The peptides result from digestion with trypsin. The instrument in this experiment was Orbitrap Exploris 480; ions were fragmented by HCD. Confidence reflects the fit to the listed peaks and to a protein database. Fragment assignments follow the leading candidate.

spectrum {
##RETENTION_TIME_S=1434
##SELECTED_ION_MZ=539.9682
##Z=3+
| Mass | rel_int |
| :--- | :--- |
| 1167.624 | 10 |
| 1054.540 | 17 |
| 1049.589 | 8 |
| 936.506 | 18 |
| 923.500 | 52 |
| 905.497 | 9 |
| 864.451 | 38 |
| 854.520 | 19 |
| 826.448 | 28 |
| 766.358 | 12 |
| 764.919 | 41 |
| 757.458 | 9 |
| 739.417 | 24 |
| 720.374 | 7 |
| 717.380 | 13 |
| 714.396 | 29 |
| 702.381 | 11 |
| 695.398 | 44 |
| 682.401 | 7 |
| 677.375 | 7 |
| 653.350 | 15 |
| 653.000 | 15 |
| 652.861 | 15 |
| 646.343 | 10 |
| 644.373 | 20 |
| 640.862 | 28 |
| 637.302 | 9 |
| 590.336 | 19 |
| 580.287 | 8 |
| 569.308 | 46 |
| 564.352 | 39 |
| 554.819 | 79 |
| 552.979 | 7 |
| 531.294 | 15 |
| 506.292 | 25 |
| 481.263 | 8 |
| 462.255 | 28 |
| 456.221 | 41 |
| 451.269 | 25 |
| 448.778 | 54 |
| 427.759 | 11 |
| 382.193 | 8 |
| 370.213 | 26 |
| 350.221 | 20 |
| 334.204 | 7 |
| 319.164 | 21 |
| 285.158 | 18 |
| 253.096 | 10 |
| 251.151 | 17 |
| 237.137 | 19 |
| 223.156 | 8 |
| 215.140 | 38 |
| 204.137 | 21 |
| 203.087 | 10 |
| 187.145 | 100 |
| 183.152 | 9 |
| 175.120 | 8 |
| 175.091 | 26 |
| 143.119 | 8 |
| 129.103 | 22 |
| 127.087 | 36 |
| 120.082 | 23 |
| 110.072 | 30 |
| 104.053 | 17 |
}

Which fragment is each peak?
- 204.137: y2
- 319.164: y3
- 456.221: y4
- 569.308: y5
- 285.158: y5++
- 682.401: y6
- 739.417: y7
- 370.213: y7++
- 826.448: y8
- 923.500: y9
- 462.255: y9++
- 1054.540: y10
- 1167.624: y11
- 702.381: y13++
- 215.140: b2
- 451.269: b4
- 564.352: b5
- 695.398: b6
- 936.506: b9
- 1049.589: b10
- 129.103: y1-H2O
- 905.497: y9-H2O
- 677.375: b6-H2O
- 187.145: a2
- 223.156: internal HL-CO
- 237.137: internal VH
- 251.151: internal HL
- 253.096: internal HD
- 350.221: internal IVH
- 382.193: internal HLM
- 481.263: internal VHLM
- 104.053: Imm-M
- 110.072: Imm-H

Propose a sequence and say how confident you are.
TIVHLMPSGILHDGK
Confidence in the match: 0.99
Probably co-isolated: HAQTAAGEPLLDQLR, charge 3, m/z 540.62; its peaks: y1 175.120, y4 531.294, b6 580.287, y5 644.373, y6 757.458, b8 766.358, y7 854.520